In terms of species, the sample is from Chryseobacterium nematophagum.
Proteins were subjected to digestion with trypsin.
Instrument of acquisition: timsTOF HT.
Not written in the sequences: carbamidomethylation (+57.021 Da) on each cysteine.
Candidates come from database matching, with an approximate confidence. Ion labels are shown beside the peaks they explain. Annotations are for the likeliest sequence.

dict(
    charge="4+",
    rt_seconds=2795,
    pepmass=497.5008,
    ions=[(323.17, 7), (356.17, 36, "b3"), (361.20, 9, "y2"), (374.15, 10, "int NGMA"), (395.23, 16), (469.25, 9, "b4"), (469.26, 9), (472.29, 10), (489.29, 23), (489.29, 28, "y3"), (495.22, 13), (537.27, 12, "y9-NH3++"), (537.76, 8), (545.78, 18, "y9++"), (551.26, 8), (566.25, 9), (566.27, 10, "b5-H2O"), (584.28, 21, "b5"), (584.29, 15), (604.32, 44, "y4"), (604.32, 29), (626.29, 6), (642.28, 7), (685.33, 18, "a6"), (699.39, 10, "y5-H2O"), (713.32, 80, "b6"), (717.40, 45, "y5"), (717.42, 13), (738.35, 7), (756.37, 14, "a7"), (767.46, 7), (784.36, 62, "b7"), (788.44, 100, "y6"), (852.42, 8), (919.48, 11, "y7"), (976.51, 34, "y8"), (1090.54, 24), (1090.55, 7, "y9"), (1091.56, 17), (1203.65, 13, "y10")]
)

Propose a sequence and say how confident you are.
AFHIDEALNGMAIDKWR (firm)

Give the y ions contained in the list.
y2, y3, y4, y5, y6, y7, y8, y9 and y10.

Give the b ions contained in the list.
b3, b4, b5, b6 and b7.